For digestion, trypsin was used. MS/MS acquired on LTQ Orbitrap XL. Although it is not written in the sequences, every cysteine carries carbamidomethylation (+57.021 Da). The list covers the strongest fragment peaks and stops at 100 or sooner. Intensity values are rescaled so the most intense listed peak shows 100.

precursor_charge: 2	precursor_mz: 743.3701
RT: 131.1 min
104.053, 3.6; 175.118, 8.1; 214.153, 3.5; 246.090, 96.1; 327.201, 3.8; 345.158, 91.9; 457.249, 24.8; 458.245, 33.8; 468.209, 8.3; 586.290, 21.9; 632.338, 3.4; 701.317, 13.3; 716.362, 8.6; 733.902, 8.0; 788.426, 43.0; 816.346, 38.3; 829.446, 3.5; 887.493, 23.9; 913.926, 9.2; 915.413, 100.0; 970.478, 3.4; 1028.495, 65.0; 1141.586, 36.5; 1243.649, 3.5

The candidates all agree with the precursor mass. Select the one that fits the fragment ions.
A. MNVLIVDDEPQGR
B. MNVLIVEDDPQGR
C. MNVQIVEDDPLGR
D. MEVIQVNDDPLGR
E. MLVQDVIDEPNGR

Candidate A.

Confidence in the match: 0.99
Matched peaks: 104.053 (imm. M), 175.118 (y1), 246.090 (b2), 327.201 (NVL internal), 345.158 (b3), 457.249 (y4), 458.245 (b4), 586.290 (y5), 701.317 (y6), 816.346 (y7), 915.413 (y8), 1028.495 (y9), 1141.586 (y10)